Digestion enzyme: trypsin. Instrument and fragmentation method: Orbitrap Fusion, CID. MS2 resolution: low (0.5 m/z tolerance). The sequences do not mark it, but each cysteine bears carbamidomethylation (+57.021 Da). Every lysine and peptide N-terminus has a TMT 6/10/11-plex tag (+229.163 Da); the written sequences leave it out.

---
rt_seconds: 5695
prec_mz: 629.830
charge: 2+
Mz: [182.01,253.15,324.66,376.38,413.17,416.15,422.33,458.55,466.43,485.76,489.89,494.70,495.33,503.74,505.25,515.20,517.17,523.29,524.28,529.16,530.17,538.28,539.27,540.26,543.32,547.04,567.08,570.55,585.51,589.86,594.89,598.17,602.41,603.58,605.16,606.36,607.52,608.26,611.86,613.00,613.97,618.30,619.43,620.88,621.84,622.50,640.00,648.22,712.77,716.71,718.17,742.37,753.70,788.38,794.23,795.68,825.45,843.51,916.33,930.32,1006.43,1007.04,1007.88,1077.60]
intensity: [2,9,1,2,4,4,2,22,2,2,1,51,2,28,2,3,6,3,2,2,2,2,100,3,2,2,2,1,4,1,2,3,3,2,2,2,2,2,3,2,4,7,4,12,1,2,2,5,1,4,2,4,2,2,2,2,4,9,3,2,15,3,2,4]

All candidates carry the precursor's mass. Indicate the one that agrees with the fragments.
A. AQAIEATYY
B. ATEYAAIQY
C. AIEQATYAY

Choice C (AIEQATYAY).

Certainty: 0.99
Fragment ions: y2 253.15, y3 416.15, y4 517.17, precursor-H2O++ 620.88, b5 742.37, b6-H2O 825.45, b6 843.51, b7 1006.43, b8 1077.60